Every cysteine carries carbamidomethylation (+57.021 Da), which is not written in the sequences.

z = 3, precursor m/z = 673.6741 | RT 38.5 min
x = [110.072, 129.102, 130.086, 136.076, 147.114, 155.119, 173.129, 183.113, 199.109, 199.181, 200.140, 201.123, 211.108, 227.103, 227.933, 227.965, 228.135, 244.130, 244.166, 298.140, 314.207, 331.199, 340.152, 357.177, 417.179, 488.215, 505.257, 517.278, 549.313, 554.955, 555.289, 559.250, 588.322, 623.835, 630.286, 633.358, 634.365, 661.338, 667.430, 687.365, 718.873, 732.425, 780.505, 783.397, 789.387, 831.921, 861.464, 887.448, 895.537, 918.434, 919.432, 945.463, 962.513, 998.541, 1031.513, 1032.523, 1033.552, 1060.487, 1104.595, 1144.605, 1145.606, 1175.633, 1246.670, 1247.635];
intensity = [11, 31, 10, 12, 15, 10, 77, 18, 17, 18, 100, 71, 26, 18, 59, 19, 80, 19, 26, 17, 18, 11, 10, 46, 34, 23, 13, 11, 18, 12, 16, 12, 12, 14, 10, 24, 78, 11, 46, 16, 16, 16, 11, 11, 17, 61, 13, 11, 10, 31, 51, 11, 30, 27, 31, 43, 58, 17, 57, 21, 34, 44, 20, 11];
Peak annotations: 147.11 = y1, 505.26 = y4, 633.36 = y5, 732.43 = y6, 861.46 = y7, 962.51 = y8, 1033.55 = y9, 517.28 = y9^2, 1104.60 = y10, 1175.63 = y11, 588.32 = y11^2, 1246.67 = y12, 623.84 = y12^2, 718.87 = y13^2, 783.40 = y14^2, 831.92 = y15^2, 228.14 = b2, 357.18 = b3, 129.10 = y1-H2O, 130.09 = y1-NH3, 244.13 = y4-H2O^2, 887.45 = y16-H2O^2, 211.11 = b2-NH3, 340.15 = b3-NH3, 200.14 = a2, 199.11 = int(EP-CO), 227.10 = int(EP), 417.18 = int(PEW(kyn)), 488.22 = int(PEW(kyn)A), 559.25 = int(PEW(kyn)AA), 630.29 = int(PEW(kyn)AAA)
Best match: NLEPEW(kyn)AAAATEVKEQTK [fairly high, 90%]
Chemical formula: C87H139N23O32; Theoretical neutral mass: 2017.9956 Da; Mass error: +2.4 ppm; Matched intensity: 50%; Bonds covered: 14 of 17; Neutral mass: 2018.000 Da; Residues the ladder does not order: N1-L2, E15-T17

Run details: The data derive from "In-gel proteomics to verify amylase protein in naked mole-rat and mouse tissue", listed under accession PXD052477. Species in the dataset: Mus musculus and Heterocephalus glaber. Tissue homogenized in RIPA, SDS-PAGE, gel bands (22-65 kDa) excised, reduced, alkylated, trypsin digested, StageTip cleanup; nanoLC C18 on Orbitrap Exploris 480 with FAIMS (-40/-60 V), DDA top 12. Sample conditions: extract: in-gel tryptic digest. Digestion of the proteins employed trypsin. The spectra come from Orbitrap Exploris 480, and fragmentation was by HCD.